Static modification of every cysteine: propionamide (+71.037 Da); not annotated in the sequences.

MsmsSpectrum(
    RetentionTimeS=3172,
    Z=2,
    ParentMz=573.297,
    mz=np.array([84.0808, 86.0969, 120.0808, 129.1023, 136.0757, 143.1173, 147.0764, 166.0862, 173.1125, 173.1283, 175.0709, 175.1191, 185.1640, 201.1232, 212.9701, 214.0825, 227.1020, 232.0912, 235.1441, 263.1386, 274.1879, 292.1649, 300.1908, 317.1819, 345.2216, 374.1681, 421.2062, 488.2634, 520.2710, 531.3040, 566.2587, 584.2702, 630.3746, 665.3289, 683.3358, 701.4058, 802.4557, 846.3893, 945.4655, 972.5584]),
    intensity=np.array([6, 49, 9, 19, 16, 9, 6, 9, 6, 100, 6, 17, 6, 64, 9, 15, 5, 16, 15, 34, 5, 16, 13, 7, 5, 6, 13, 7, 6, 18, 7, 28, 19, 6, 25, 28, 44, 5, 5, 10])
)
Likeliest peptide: SIVYYKEPF (0.99)
PTMs: none
Elemental formula: C57H80N10O15
Intensity explained: 60%
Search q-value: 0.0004
Protein: Amine oxidase [flavin-containing] B (MAOB, P56560)
Neutral mass: 1144.579 Da
Specificity: one end was not made by the enzyme
Residues the ladder does not order: S1-I2, K6-E7
Interpreted peaks:
173.1283 → a2
201.1232 → b2
86.0969 → L/I immonium
263.1386 → y2
584.2702 → YYKE internal
683.3358 → y5
292.1649 → YK internal
136.0757 → Y immonium
300.1908 → b3
421.2062 → YKE internal
120.0808 → F immonium
166.0862 → y1
84.0808 → K-NH3 immonium
665.3289 → y5-H2O
374.1681 → y3-H2O
520.2710 → y4
945.4655 → y7
227.1020 → EP internal
846.3893 → y6

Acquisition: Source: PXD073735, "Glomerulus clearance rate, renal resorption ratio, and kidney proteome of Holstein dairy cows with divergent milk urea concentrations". The sample was taken from Bos taurus. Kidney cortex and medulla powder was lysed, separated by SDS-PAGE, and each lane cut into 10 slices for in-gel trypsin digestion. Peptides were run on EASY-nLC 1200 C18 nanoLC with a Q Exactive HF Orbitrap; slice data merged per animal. Experimental condition: strain: German Holstein; material: kidney cortex and medulla; medium: total mixed ration, 15% crude protein. The digestion used trypsin. The instrument was Q Exactive HF.